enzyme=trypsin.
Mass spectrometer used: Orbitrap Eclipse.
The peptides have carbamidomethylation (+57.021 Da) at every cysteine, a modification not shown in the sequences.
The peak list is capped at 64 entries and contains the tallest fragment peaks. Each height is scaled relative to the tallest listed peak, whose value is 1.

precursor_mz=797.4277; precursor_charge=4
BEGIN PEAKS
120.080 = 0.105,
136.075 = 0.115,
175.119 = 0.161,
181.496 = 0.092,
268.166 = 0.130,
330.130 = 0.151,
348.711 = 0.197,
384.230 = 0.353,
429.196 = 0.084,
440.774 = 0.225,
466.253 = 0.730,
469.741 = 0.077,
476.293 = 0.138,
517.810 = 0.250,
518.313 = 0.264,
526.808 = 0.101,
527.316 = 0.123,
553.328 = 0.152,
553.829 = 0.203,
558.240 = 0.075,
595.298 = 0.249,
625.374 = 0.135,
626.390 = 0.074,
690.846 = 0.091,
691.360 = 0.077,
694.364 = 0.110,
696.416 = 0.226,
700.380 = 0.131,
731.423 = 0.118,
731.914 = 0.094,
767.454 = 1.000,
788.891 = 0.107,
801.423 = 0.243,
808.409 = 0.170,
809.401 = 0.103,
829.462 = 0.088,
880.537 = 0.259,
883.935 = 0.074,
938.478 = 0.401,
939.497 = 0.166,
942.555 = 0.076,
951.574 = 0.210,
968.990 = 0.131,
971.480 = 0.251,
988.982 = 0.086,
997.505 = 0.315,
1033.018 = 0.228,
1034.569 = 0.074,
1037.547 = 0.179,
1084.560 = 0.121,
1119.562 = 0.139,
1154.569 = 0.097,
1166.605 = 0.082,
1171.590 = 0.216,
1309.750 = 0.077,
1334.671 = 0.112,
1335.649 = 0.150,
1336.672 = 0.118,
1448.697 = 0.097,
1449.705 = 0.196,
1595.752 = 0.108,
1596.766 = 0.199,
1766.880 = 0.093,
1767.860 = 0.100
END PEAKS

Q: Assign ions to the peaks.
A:
175.119 y1 +R
466.253 y4 +PGH
595.298 y5 +E
694.364 y6 +V
808.409 y7 +N
971.480 y8 +Y
1084.560 y9 +L
1171.590 y10 +S
1448.697 y12 +NY
1595.752 y13 +F
384.230 b4
625.374 b7 +LGA
696.416 b8 +A
348.711 b8++
767.454 b9 +A
880.537 b10 +L
440.774 b10++
951.574 b11 +A
476.293 b11++
526.808 b12++ +T
1154.569 y10-NH3
1336.672 y27-H2O++
517.810 b12-H2O++
553.328 b13-H2O++
553.829 b13-NH3++
731.423 b18-NH3++
120.080 imm F
136.075 imm Y
518.313 b12-H2O++ 13C
1596.766 y13 13C

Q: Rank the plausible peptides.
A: RLGGLGAAALATAAGGIGLFNYSLYNVEPGHR
Assignment confidence: firm